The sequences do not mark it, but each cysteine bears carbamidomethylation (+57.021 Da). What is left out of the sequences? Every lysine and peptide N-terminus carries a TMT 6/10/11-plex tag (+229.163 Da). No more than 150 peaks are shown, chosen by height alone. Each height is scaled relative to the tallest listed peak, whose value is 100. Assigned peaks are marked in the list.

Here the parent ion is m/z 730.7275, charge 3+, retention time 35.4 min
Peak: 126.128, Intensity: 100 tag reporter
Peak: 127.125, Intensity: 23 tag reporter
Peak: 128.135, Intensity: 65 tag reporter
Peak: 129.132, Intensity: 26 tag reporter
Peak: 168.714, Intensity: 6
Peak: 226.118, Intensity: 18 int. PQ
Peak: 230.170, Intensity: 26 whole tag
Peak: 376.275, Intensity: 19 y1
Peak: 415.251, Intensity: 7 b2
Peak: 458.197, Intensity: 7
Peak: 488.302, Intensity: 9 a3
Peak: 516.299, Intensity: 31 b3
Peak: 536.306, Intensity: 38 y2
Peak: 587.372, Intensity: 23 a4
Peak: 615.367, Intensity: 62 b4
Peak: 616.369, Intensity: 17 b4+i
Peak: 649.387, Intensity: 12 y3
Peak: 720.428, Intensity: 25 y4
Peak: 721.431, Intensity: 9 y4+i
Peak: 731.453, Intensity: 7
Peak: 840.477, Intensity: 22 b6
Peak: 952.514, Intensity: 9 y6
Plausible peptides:
#1 GQTVPQVNNATMALCK | very strong, 99%
Formula: C87[13C]8H162N24[15N]2O28S2
Monoisotopic mass: 2189.1702 Da
Intensity explained: 96%
Protein match: Myosin heavy chain, fast skeletal muscle (myhb, F1QVX3)
Residues: 416-431
Species: Danio rerio
Residues the ladder does not order: G1-Q2, P5-Q6, V7-A10, T11-M12

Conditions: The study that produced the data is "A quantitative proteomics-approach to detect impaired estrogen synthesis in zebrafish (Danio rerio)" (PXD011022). Organism of origin: Danio rerio. Recorded for this sample: material: liver; time: 21 days exposure. The protein sample was treated with trypsin for digestion. Acquisition instrument: Q Exactive.